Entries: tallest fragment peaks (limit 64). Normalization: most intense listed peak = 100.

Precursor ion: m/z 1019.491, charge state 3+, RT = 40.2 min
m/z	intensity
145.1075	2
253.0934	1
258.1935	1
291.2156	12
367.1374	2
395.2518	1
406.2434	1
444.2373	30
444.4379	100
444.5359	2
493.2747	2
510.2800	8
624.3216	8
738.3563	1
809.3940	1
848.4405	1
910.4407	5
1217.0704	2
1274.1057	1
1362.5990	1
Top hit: (itraq4)-LHDNPLTDENK(itraq4)EHEADTANMSDK(itraq4) (high)
Mods: an iTRAQ 4-plex tag on the N-terminus, an iTRAQ 4-plex tag on K11 and an iTRAQ 4-plex tag on K23 | Chemical formula: C118[13C]9H202N35[15N]3O47S | Calculated mass: 3055.4518 Da | Matched intensity: 27% | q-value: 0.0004
Peak labels:
ion	m/z
whole tag	145.1075
b1	258.1935
y1	291.2156
internal HDN	367.1374
b2	395.2518
y2	406.2434
y3	493.2747
b3	510.2800
b4	624.3216
y5	738.3563
y6	809.3940
y7	910.4407
b19^2	1217.0704
y20^2	1274.1057
y11	1362.5990

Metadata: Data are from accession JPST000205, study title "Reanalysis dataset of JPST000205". Organism of origin: Homo sapiens. The digesting enzyme was trypsin. Instrument of acquisition: LTQ Orbitrap Velos.